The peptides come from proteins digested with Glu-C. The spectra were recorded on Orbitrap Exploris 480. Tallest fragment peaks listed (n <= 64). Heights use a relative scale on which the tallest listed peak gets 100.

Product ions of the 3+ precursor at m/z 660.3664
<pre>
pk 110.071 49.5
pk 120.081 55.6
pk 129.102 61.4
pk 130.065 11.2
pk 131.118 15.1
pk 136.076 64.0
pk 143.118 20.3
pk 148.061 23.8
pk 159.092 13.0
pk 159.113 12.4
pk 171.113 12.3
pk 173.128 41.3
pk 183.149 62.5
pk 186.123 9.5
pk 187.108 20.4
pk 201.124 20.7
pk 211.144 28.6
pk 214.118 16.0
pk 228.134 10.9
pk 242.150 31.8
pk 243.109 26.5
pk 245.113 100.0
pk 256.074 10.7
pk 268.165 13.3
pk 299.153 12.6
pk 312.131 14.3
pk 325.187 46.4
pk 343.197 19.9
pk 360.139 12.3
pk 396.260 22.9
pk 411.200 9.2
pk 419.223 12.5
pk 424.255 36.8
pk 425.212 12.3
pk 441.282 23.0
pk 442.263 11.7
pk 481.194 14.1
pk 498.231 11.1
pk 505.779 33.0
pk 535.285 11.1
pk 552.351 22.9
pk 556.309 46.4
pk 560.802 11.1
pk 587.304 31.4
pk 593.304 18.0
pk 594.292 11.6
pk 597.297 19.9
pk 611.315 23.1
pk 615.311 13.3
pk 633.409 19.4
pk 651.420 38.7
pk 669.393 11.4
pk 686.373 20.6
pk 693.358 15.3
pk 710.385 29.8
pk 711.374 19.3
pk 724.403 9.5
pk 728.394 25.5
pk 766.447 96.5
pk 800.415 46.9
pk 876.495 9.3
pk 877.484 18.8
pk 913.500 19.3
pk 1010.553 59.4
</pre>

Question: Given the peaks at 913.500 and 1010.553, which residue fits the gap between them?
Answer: Measured gap 97.053 versus residue mass 97.053: a match to proline (P).

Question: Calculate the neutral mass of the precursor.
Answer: By the relation M = (m/z − 1.00728) × 3, M is 1978.077 Da.

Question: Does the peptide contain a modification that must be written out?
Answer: Modifications to report: none.

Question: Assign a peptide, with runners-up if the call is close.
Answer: VSVNQSLLQPLNVKVDPE (firm, 99%)

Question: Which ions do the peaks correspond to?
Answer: 148.061 y1 | 159.113 a2 | 187.108 b2 | 245.113 y2 | 268.165 b3-18 | 325.187 int. PLN | 343.197 int. KVD | 360.139 y3 | 424.255 int. PLNV | 441.282 int. NVKV | 442.263 int. QSLL | 505.779 y9^2 | 552.351 int. PLNVK | 560.802 y10-18^2 | 587.304 y5 | 597.297 b6-18 | 615.311 b6 | 651.420 int. PLNVKV | 686.373 y6 | 710.385 b7-18 | 711.374 b7-17 | 728.394 b7 | 800.415 y7 | 913.500 y8 | 1010.553 y9